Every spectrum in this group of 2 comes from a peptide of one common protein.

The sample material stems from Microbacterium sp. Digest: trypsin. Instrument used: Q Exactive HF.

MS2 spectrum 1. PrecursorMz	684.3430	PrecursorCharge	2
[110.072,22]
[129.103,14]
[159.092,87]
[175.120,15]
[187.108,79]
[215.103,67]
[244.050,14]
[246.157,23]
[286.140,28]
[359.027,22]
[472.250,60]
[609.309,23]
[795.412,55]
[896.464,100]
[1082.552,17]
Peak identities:
110.072: immonium H
159.092: immonium W
175.120: y1+
187.108: a2+
215.103: b2+
246.157: y2+
286.140: b3+
472.250: y4+
609.309: y5+
795.412: y7+
896.464: y8+
1082.552: y9+
Candidate peptides:
  DVAWTSVHPEAR | 90%

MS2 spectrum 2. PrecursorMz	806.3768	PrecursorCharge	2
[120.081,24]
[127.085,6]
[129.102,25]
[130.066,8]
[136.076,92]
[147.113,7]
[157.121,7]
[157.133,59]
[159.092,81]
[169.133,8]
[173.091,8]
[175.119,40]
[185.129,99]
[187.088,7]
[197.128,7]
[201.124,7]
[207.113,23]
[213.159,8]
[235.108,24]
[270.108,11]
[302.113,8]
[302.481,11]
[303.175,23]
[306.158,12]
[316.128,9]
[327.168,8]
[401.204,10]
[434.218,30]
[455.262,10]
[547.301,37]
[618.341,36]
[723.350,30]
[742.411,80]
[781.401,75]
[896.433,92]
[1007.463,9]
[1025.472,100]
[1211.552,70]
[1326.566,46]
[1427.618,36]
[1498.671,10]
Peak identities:
136.076: immonium Y
157.133: a2+
159.092: immonium W
173.091: internal-AT
175.119: y1+
185.129: b2+
207.113: internal-YA-CO
235.108: internal-YA
302.113: internal-DW
306.158: y2+
316.128: internal-WE
401.204: b4+
434.218: y3+
547.301: y4+
618.341: y5+
781.401: y6+
896.433: y7+
1007.463: y8-H2O+
1025.472: y8+
1211.552: y9+
1326.566: y10+
1427.618: y11+
1498.671: y12+
Candidate peptides:
  LATDWEDYALQMR | 99%

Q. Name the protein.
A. tRNA (guanine-N(7)-)-methyltransferase (trmB, A0AAJ5V6S3, Microbacterium maritypicum).

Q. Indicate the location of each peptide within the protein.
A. DVAWTSVHPEAR (43-54), LATDWEDYALQMR (178-190).

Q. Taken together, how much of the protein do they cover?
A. The peptides include 25 of the 241 residues of the protein (10%).